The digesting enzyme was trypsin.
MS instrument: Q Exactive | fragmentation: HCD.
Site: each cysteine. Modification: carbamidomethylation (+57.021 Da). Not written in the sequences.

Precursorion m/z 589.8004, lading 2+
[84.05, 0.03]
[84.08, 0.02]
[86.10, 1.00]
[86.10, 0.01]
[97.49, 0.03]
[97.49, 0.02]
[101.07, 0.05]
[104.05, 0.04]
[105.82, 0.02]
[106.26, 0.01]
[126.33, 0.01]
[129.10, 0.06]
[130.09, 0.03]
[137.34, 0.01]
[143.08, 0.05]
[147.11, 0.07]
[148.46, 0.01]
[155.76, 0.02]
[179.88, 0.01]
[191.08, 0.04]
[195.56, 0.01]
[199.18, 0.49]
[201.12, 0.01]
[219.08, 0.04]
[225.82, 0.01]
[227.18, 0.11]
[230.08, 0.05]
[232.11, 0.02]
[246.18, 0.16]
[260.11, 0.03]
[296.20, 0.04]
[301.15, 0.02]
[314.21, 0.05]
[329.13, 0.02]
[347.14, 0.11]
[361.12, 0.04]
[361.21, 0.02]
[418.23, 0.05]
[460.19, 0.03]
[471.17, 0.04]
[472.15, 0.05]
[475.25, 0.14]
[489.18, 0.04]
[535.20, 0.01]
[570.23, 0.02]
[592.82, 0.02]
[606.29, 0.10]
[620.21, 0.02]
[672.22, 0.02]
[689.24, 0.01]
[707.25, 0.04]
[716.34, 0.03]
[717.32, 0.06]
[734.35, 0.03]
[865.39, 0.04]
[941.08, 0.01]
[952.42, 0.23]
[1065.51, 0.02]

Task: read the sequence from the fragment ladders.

The neutral mass is 1177.586 Da for the 2+ precursor at m/z 589.8004.

The y series is read from the C-terminus and starts from water plus a proton (19.018):
y1 147.11: +128.09 = K
y2 246.18: +99.07 = V
y3 361.21: +115.03 = D
y4 418.23: +57.02 = G
y5 475.25: +57.02 = G
y6 606.29: +131.04 = M
y7 734.35: +128.06 = Q
y8 865.39: +131.04 = M
y9 952.42: +87.03 = S
y10 1065.51: +113.09 = L/I
End of the y ladder to MH+: 113.08 = L/I

b series from the N-terminal end, starting value H+ (1.007):
b2 227.18: +226.17 = perhaps L/I + L/I
b3 314.21: +87.03 = S

The matching peptide is IISMQMGGDVK; 1177.584 Da is its calculated mass. The masses do not tell L from I, so that choice is not read from the ladders.

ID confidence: firm
Interpreted peaks: 84.05 = immonium Q-NH3 | 84.08 = immonium K-NH3 | 86.10 = immonium L/I | 101.07 = immonium Q | 104.05 = immonium M | 129.10 = y1-H2O | 130.09 = y1-NH3 | 147.11 = y1 | 191.08 = internal SM-CO | 199.18 = a2 | 201.12 = internal IS | 219.08 = internal SM | 227.18 = b2 | 230.08 = internal GGD | 232.11 = internal MQ-CO | 246.18 = y2 | 260.11 = internal MQ | 296.20 = b3-H2O | 314.21 = b3 | 329.13 = internal SMQ-H2O | 347.14 = internal SMQ | 361.12 = internal MGGD | 361.21 = y3 | 418.23 = y4 | 475.25 = y5 | 606.29 = y6 | 716.34 = y7-H2O | 717.32 = y7-NH3 | 734.35 = y7 | 865.39 = y8 | 952.42 = y9 | 1065.51 = y10